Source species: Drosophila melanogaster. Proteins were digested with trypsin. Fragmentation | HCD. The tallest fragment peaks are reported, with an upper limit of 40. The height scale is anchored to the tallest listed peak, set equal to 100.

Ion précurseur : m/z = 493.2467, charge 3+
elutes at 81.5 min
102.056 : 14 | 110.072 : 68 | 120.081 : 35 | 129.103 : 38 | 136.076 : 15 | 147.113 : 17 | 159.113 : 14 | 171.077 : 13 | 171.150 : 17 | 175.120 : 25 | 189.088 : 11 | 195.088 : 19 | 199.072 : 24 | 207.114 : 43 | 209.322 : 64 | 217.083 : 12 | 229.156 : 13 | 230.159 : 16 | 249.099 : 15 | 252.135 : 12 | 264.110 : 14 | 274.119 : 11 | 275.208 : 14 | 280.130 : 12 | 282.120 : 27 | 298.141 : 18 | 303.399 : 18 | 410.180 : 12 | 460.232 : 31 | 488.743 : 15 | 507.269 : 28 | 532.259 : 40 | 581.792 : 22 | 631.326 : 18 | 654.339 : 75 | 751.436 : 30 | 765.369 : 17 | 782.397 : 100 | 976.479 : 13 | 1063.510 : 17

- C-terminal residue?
  Arginine (R)

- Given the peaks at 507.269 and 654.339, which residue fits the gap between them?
  Delta = 147.070; match: phenylalanine (F) (residue mass 147.068).

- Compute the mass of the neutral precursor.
  Evaluating 3 × (m/z − 1.00728) gives 1476.718 Da.

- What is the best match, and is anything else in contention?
  ESVVSGHQFNAFR (0.99)

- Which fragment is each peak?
  102.056 a1+, 110.072 imm H, 120.081 imm F, 175.120 y1+, 189.088 a2+, 195.088 int(GH), 199.072 b2-H2O+, 217.083 b2+, 264.110 int(SGH-H2O), 282.120 int(SGH), 298.141 b3-H2O+, 410.180 int(SGHQ), 460.232 y7++, 488.743 y8++, 507.269 y4+, 532.259 y9++, 581.792 y10++, 631.326 y11++, 654.339 y5+, 765.369 y6-NH3+, 782.397 y6+, 976.479 y8+, 1063.510 y9+